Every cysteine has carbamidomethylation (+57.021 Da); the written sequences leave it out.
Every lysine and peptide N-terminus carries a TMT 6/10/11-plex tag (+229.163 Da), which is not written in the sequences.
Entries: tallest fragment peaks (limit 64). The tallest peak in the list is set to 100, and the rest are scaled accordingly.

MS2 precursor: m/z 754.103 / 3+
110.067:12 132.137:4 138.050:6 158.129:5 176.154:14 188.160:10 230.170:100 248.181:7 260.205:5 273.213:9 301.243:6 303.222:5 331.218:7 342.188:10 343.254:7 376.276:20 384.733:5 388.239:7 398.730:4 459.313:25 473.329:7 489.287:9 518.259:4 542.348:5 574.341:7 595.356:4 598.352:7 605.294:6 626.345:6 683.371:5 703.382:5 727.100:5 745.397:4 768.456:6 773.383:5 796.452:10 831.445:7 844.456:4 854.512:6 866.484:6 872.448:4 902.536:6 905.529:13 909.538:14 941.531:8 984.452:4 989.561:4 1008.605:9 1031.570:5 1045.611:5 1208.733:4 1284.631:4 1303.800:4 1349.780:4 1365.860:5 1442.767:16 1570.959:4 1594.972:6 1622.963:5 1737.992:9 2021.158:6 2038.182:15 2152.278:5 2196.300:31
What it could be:
1) TGTHGLLVKQEDM(+15.99)K: 99%
Matched intensity: 51% | Bonds covered: 12 of 13 | Taxon: Homo sapiens | Order taken from the database: Q10-E11
Matched peaks: 230.17 is whole tag | 303.22 is a1 | 331.22 is b1 | 342.19 is b5^2 | 376.28 is y1 | 388.24 is b2 | 398.73 is b6^2 | 459.31 is y2-CH4SO | 489.29 is b3 | 574.34 is y3-CH4SO | 598.35 is a4 | 626.35 is b4 | 683.37 is b5 | 703.38 is y4-CH4SO | 768.46 is a6 | 796.45 is b6 | 831.45 is y5-CH4SO | 909.54 is b7 | 1008.61 is b8 | 1365.86 is b9 | 1570.96 is y10-CH4SO | 1594.97 is a11 | 1622.96 is b11 | 1737.99 is b12

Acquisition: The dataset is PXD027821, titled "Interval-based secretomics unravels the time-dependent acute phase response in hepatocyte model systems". The sample analysed here came from Homo sapiens. Sample details: material: secretome (cell culture supernatant). Digestion was done with trypsin. Tandem mass spectra were obtained on Q Exactive.